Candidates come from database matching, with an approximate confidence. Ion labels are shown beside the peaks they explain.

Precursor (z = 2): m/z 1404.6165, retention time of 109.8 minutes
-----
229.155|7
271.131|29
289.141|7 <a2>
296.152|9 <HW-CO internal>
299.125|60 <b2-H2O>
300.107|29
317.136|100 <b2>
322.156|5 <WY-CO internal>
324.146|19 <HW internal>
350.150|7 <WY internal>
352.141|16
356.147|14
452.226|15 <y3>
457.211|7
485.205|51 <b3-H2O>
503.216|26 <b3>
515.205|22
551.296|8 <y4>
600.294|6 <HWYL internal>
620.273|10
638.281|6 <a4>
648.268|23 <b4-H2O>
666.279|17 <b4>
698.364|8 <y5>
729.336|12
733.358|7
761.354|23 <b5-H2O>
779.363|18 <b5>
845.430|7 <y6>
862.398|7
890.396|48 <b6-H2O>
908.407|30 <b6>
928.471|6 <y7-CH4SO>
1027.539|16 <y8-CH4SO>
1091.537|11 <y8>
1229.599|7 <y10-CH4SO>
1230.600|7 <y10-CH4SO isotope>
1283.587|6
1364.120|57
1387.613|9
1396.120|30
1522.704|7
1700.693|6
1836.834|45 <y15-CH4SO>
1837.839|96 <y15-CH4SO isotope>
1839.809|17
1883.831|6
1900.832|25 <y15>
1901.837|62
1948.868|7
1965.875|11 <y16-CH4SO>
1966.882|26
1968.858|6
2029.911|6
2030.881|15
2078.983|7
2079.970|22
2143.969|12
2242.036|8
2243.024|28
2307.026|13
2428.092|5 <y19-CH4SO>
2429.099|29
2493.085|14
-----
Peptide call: [+42.0106]-HHWYLEPSMYESDVM[+15.9949]FFVYNR
Estimated confidence: leaning, 75%
Observed mass: 2807.218 Da

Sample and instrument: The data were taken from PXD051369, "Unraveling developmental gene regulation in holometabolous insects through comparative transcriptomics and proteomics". The specimen is from Bombyx mori. Recorded for this sample: material: whole animal; time: egg, freshly laid (white); stage: egg. The protein sample was treated with trypsin for digestion. Spectra were recorded on Orbitrap Exploris 480 using HCD fragmentation.